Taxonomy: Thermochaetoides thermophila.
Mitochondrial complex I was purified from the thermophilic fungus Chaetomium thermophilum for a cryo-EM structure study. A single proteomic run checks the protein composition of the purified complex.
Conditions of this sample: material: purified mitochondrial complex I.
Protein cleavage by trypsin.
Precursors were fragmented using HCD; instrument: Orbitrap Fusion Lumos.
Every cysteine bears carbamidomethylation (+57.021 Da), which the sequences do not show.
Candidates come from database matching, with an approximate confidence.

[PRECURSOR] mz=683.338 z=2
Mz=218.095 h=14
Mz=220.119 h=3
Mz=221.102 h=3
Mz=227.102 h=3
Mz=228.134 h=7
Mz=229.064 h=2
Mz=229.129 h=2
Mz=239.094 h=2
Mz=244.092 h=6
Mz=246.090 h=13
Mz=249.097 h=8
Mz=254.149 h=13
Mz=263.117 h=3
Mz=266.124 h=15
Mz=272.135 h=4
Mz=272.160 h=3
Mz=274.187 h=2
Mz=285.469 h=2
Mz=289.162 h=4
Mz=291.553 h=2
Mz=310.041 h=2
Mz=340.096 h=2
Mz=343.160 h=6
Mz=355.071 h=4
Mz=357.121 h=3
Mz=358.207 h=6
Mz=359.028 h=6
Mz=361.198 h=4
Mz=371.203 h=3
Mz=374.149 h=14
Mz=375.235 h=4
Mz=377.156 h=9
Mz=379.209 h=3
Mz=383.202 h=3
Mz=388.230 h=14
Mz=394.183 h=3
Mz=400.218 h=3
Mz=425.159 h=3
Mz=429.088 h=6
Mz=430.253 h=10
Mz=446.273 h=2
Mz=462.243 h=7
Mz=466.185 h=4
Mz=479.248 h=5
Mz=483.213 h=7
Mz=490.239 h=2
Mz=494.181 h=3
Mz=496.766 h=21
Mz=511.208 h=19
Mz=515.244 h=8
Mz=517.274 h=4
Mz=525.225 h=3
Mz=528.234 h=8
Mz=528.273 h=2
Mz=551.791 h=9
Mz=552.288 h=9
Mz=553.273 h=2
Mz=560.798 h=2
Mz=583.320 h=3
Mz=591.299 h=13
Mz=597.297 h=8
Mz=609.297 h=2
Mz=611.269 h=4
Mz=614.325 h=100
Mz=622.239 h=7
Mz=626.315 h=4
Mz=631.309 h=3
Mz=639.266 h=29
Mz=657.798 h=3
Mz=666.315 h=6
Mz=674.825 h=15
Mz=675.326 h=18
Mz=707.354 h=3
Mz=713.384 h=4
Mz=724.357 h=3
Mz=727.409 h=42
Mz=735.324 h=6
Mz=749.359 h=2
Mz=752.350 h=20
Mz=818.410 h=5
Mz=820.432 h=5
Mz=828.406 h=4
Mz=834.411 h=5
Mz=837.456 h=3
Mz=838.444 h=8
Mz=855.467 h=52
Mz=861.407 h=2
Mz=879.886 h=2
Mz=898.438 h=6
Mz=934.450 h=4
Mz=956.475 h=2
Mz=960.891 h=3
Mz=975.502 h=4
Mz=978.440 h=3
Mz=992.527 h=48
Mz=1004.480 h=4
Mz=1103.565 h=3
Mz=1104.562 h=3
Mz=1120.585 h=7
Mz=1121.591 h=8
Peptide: NMQHQIPEVNR [0.99]
Molecular formula: C56H92N20O18S; Theoretical neutral mass: 1364.6619 Da; Share of listed intensity explained: 70%; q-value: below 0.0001; Observed mass: 1364.661 Da
Labelled peaks:
* 289.162 = y2
* 388.230 = y3
* 517.274 = y4
* 614.325 = y5
* 727.409 = y6
* 855.467 = y7
* 992.527 = y8
* 496.766 = y8++
* 1120.585 = y9
* 560.798 = y9++
* 626.315 = y10++
* 246.090 = b2
* 374.149 = b3
* 511.208 = b4
* 639.266 = b5
* 752.350 = b6
* 978.440 = b8
* 272.135 = y2-NH3
* 371.203 = y3-NH3
* 597.297 = y5-NH3
* 837.456 = y7-H2O
* 838.444 = y7-NH3
* 975.502 = y8-NH3
* 1103.565 = y9-NH3
* 551.791 = y9-H2O++
* 552.288 = y9-NH3++
* 229.064 = b2-NH3
* 357.121 = b3-NH3
* 494.181 = b4-NH3
* 622.239 = b5-NH3
* 735.324 = b6-NH3
* 218.095 = a2
* 483.213 = a4
* 611.269 = a5
* 724.357 = a6
* 674.825 = parent-NH3++
* 227.102 = int(PE)
* 266.124 = int(QH)
* 343.160 = int(EVN)
* 379.209 = int(HQI)
* 394.183 = int(QHQ)
* 525.225 = int(MQHQ)
* 675.326 = parent-NH3++ 13C
* 1104.562 = y9-NH3 13C
* 1121.591 = y9 13C